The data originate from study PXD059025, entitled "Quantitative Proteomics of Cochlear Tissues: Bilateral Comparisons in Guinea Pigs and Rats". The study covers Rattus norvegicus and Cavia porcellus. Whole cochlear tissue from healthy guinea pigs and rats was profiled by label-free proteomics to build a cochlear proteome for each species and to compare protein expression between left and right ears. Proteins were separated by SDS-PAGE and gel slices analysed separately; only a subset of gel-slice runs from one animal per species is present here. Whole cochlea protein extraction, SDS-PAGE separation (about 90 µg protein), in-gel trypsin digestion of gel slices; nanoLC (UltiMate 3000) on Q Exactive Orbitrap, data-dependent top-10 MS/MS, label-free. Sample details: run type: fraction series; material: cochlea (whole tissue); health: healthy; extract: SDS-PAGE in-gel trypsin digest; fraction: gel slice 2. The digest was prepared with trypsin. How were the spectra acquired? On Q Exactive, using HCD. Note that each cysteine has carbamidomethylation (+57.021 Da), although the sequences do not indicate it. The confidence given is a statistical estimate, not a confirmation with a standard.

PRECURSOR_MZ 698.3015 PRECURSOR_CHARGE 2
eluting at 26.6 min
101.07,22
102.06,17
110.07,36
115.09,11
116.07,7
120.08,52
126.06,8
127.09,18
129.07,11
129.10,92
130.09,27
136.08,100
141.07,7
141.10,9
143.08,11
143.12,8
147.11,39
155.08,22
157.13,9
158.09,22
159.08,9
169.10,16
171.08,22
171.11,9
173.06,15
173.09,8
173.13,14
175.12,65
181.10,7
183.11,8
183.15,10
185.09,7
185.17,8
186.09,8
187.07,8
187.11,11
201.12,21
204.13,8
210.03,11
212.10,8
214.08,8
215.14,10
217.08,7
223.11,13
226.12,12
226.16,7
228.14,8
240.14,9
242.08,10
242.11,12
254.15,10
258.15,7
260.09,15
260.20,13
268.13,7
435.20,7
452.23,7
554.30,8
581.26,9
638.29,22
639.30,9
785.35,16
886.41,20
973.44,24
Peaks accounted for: 102.06 (imm(E)); 120.08 (imm(F)); 136.08 (imm(Y)); 158.09 (y1-NH3); 173.06 (b2); 175.12 (y1); 242.08 (b3-H2O); 260.09 (b3); 435.20 (y3-NH3); 452.23 (y3); 581.26 (y4); 638.29 (y5); 785.35 (y6); 886.41 (y7); 973.44 (y8)
Proposed peptide: DGSYSTFGENYR
P(correct): 0.99
Modifications: none
Elemental formula: C60H82N16O23
Precursor error: +10.4 ppm
Backbone bonds with an ion: 9 of 11
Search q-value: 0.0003
Residues whose order the peaks leave open: D1-G2, N10-Y11